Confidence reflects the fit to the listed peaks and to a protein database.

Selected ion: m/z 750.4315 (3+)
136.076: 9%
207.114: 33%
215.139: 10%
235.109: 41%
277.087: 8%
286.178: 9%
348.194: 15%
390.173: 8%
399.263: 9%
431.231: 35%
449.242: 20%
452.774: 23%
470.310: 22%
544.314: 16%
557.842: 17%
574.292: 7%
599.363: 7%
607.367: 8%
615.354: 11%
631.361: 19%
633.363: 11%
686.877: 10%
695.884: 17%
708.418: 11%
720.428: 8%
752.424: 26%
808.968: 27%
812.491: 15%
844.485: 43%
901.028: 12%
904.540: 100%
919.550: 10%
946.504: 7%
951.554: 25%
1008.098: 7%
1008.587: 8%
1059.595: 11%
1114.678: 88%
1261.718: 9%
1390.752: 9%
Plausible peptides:
1. AYITIALLEM[Oxidation]PLPVTHPVVR: 0.99
Modified residues: oxidation on M10
Elemental formula: C105H173N25O27S
Calculated monoisotopic mass: 2248.2653 Da
Bonds covered: 13 of 19
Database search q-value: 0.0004
Source protein: Alpha-2-macroglobulin (A2M, Q7SIH1)
Taxon: Bos taurus
Precursor neutral mass: 2248.273 Da
Specificity: one end was not made by the enzyme
Order not fixed by the main ion series: A1-Y2, P11-L12, P13-V14, P17-R20
Peak identities: 136.076 -> imm(Y), 207.114 -> a2, 215.139 -> internal IT, 235.109 -> b2, 277.087 -> internal EM[Oxidation], 286.178 -> internal TIA, 348.194 -> b3, 390.173 -> internal LEM[Oxidation], 399.263 -> internal ITIA, 431.231 -> b4-H2O, 449.242 -> b4, 452.774 -> y8++, 470.310 -> y4, 544.314 -> b5-H2O, 557.842 -> y10++, 599.363 -> y11-CH4SO++, 607.367 -> y5, 615.354 -> b6-H2O, 631.361 -> y11++, 633.363 -> b6, 686.877 -> y12-H2O++, 695.884 -> y12++, 708.418 -> y6, 720.428 -> y13-CH4SO++, 752.424 -> y13++, 808.968 -> y14++, 812.491 -> y15-CH4SO++, 844.485 -> y15++, 901.028 -> y16++, 904.540 -> y8, 919.550 -> y17-CH4SO++, 951.554 -> y17++, 1008.098 -> y18++, 1114.678 -> y10, 1261.718 -> y11, 1390.752 -> y12

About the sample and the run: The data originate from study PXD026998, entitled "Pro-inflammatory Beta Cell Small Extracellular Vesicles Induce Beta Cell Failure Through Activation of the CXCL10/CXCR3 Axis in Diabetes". Species of origin: Mus musculus. Sample conditions: strain: MIN6; material: small extracellular vesicles from beta cells. The enzyme used for digestion was trypsin. Mass spectrometer: Orbitrap Fusion Lumos. Fragmentation method: HCD.